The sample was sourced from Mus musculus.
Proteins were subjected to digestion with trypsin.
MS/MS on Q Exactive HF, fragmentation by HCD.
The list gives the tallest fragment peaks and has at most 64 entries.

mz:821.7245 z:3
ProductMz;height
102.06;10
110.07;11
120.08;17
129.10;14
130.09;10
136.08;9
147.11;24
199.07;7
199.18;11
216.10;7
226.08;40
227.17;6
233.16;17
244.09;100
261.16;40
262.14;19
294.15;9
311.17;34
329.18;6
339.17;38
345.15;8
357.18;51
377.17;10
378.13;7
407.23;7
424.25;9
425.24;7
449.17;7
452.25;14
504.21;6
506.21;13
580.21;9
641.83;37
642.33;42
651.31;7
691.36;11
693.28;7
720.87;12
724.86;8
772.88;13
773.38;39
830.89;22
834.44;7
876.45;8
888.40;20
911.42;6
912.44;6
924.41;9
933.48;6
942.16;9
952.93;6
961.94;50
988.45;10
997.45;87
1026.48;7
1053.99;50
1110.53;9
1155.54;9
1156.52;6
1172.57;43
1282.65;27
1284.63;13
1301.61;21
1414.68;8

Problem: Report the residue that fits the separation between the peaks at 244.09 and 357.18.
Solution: The gap is 113.09, which matches leucine or isoleucine (L/I), residue mass 113.08.

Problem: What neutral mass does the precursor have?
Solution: Neutral mass = 3 × (m/z − 1.00728) = 2462.152 Da.

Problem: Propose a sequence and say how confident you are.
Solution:
  ENIIAFDDMIEPYRLHEDDK | 99%

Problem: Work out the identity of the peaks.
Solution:
147.11,y1
262.14,y2
377.17,y3
506.21,y4
1172.57,y9
1301.61,y10
651.31,y10²⁺
830.89,y13²⁺
888.40,y14²⁺
961.94,y15²⁺
997.45,y16²⁺
1053.99,y17²⁺
1110.53,y18²⁺
244.09,b2
357.18,b3
129.10,y1-H2O
130.09,y1-NH3
1155.54,y9-NH3
952.93,y15-H2O²⁺
988.45,y16-H2O²⁺
226.08,b2-H2O
339.17,b3-H2O
452.25,b4-H2O
102.06,a1
216.10,a2
329.18,a3
199.18,int(II-CO)
227.17,int(II)
378.13,int(FDD)
449.17,int(AFDD)
110.07,imm. H
120.08,imm. F
136.08,imm. Y